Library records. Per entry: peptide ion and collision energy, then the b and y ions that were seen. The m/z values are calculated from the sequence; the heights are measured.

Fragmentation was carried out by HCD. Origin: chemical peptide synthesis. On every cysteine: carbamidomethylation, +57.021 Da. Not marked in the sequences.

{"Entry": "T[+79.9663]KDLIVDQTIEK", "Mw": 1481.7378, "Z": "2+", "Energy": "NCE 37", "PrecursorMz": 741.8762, "mz_array": [147.113, 276.155, 389.239, 490.287, 618.346, 733.373, 832.441, 945.525, 1058.609, 1173.636], "intensity_array": [67, 43, 29, 39, 43, 55, 100, 65, 95, 43], "annotation": ["y1", "y2", "y3", "y4", "y5", "y6", "y7", "y8", "y9", "y10"]}

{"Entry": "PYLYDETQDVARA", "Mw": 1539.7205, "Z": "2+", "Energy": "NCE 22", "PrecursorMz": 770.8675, "mz_array": [246.156, 261.123, 317.193, 374.207, 416.262, 531.289, 537.271, 640.810, 652.298, 659.347, 722.341, 726.344, 760.395, 781.340, 882.388, 889.437, 1004.464, 1125.474, 1167.528, 1280.612, 1443.675], "intensity_array": [12, 100, 12, 71, 21, 12, 25, 12, 21, 12, 8, 42, 33, 12, 8, 29, 62, 12, 83, 62, 8], "annotation": ["y2", "b2", "y3", "b3", "y4", "y5", "b4", "y11++", "b5", "y6", "y12++", "b12++", "y7", "b6", "b7", "y8", "y9", "b9", "y10", "y11", "y12"]}

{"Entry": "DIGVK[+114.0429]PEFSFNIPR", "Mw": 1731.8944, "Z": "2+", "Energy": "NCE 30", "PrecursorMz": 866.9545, "mz_array": [229.118, 272.172, 286.140, 385.208, 385.256, 553.785, 627.346, 646.367, 674.854, 733.399, 752.899, 880.468, 1009.510, 1106.563, 1348.701, 1504.791], "intensity_array": [5, 7, 19, 7, 1, 2, 9, 2, 24, 5, 2, 5, 4, 100, 12, 1], "annotation": ["b2", "y2", "b3", "b4", "y3", "y9++", "b5", "y5", "y10++", "y6", "y12++", "y7", "y8", "y9", "y10", "y12"]}

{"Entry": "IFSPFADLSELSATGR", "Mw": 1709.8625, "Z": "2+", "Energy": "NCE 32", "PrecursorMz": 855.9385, "mz_array": [175.119, 232.140, 261.160, 333.188, 348.192, 404.225, 445.245, 491.257, 592.313, 604.341, 633.820, 663.350, 682.346, 725.862, 733.384, 778.377, 820.416, 891.461, 933.500, 1048.527, 1119.564, 1266.632, 1363.685, 1450.717, 1597.786], "intensity_array": [4, 9, 52, 11, 18, 15, 2, 37, 1, 35, 1, 2, 71, 21, 32, 3, 100, 1, 61, 82, 92, 42, 68, 41, 4], "annotation": ["y1", "y2", "b2", "y3", "b3", "y4", "b4", "y5", "b5", "y6", "y12++", "b6", "y13++", "y14++", "y7", "b7", "y8", "b8", "y9", "y10", "y11", "y12", "y13", "y14", "y15"]}

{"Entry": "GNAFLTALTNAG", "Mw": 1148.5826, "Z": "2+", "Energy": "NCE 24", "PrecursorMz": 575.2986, "mz_array": [147.076, 172.072, 243.109, 261.119, 362.167, 390.177, 475.251, 503.261, 546.288, 604.309, 647.336, 675.346, 760.420, 788.430, 889.478, 907.488, 1003.521], "intensity_array": [61, 56, 94, 52, 100, 57, 78, 46, 54, 38, 89, 27, 35, 36, 19, 18, 20], "annotation": ["y2", "b2", "b3", "y3", "y4", "b4", "y5", "b5", "y6", "b6", "y7", "b7", "y8", "b8", "b9", "y9", "b10"]}

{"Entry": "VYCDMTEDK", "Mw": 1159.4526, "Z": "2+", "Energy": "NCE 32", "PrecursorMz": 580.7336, "mz_array": [147.113, 262.140, 263.139, 391.182, 449.668, 492.230, 531.199, 623.271, 738.297, 898.328, 899.327, 1061.391], "intensity_array": [6, 14, 20, 8, 7, 15, 10, 21, 32, 100, 25, 33], "annotation": ["y1", "y2", "b2", "y3", "y7++", "y4", "y8++", "y5", "y6", "y7", "b7", "y8"]}

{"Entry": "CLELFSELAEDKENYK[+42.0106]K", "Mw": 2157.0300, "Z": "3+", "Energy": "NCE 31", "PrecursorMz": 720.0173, "mz_array": [147.113, 274.122, 317.218, 403.165, 583.788, 594.325, 704.851, 723.367, 748.367, 821.902, 851.462, 878.444, 942.965, 966.489, 1095.532, 1166.569, 1279.653, 1495.728], "intensity_array": [26, 51, 24, 71, 12, 8, 7, 13, 65, 94, 27, 39, 100, 26, 39, 59, 12, 9], "annotation": ["y1", "b2", "y2", "b3", "y9++", "y4", "y11++", "y5", "y12++", "y13++", "y6", "y14++", "y15++", "y7", "y8", "y9", "y10", "y12"]}

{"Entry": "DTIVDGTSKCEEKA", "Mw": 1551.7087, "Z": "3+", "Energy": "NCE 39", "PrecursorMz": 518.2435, "mz_array": [217.082, 218.150, 330.166, 347.193, 426.200, 476.235, 476.724, 505.235, 562.748, 612.282, 636.266, 668.824, 764.361, 851.393, 952.440, 1009.462, 1124.489, 1223.557], "intensity_array": [100, 69, 12, 17, 10, 10, 11, 54, 53, 36, 36, 8, 20, 31, 8, 28, 38, 4], "annotation": ["b2", "y2", "b3", "y3", "y7++", "y4", "y8++", "y9++", "y10++", "y11++", "y5", "y12++", "y6", "y7", "y8", "y9", "y10", "y11"]}